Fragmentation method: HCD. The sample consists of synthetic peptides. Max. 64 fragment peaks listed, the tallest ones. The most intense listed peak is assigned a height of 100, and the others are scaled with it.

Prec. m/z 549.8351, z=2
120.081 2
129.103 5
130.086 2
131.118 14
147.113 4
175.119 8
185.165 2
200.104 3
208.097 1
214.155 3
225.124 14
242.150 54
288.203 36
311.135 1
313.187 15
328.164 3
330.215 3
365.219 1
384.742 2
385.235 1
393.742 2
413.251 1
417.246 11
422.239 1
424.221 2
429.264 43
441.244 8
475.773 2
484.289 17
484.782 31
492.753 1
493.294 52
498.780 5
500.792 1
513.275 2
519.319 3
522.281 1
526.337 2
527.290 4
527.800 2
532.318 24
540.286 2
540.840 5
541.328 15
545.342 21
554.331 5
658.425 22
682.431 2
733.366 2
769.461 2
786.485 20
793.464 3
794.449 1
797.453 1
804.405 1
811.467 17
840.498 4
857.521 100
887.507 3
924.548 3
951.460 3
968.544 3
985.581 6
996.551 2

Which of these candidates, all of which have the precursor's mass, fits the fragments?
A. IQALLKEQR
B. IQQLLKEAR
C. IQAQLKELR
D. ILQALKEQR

C - IQAQLKELR.

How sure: 0.99
Peak annotations: 175.119 [y(1)], 288.203 [y(2)], 417.246 [y(3)], 545.342 [y(4)], 658.425 [y(5)], 786.485 [y(6)], 393.742 [y(6)^2], 857.521 [y(7)], 429.264 [y(7)^2], 985.581 [y(8)], 493.294 [y(8)^2], 242.150 [b(2)], 313.187 [b(3)], 441.244 [b(4)], 554.331 [b(5)], 682.431 [b(6)], 811.467 [b(7)], 924.548 [b(8)], 769.461 [y(6)-17], 384.742 [y(6)-18^2], 385.235 [y(6)-17^2], 840.498 [y(7)-17], 484.289 [y(8)-18^2], 484.782 [y(8)-17^2], 225.124 [b(2)-17], 424.221 [b(4)-17], 793.464 [b(7)-18], 794.449 [b(7)-17], 214.155 [a(2)], 413.251 [a(4)], 526.337 [a(5)], 541.328 [precursor-17^2], 200.104 [internal-QA], 328.164 [internal-QAQ]